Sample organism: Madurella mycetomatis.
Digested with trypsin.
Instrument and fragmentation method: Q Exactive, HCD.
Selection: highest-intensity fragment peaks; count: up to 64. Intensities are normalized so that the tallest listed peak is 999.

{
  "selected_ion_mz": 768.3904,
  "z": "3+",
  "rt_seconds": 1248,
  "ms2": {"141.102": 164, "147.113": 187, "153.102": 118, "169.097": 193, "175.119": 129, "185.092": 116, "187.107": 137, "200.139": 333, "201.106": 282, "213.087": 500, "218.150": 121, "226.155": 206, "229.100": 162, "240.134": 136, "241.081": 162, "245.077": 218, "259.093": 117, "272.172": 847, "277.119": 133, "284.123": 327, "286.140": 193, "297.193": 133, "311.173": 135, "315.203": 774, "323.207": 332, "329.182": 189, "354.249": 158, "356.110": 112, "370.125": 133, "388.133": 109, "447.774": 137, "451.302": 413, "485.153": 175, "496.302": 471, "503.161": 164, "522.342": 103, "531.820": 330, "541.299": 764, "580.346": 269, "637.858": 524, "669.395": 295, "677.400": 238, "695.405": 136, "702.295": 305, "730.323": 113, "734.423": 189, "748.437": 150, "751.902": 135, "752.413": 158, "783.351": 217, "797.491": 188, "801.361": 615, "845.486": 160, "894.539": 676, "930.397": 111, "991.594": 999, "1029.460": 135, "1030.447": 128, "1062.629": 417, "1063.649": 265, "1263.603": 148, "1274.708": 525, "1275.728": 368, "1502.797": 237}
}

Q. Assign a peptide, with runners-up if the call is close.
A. {"AKEEEDVPMPDAPPKKPEPAK": "99%"}

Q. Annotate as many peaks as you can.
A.
- y1, 147.113
- y2, 218.150
- y3, 315.203
- y5, 541.299
- y6, 669.395
- y7, 797.491
- y8, 894.539
- y8++, 447.774
- y9, 991.594
- y9++, 496.302
- y10, 1062.629
- y10++, 531.820
- y12, 1274.708
- y12++, 637.858
- y14, 1502.797
- y14++, 751.902
- b2, 200.139
- b3, 329.182
- b6, 702.295
- b7, 801.361
- b9, 1029.460
- y3-H2O, 297.193
- b3-H2O, 311.173
- b7-H2O, 783.351
- internal-AP-CO, 141.102
- internal-AP, 169.097
- internal-PD-CO, 185.092
- internal-PM-CO, 201.106
- internal-PD, 213.087
- internal-PK, 226.155
- internal-PM, 229.100
- internal-EE-H2O, 241.081
- internal-ED, 245.077
- internal-EE, 259.093
- internal-PDA, 284.123
- internal-PPK, 323.207
- internal-PKK, 354.249
- internal-EEE-H2O, 370.125
- internal-EEE, 388.133
- internal-PPKK, 451.302
- internal-EEED, 503.161
- internal-PKKPE, 580.346
- internal-PPKKPE, 677.400

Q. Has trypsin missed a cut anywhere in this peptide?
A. The sequence shows 2: after K2 and K15.

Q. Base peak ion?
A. The peak at m/z 991.594 comes from y9, that is, the last 9 residues (PPKKPEPAK), charge 1+.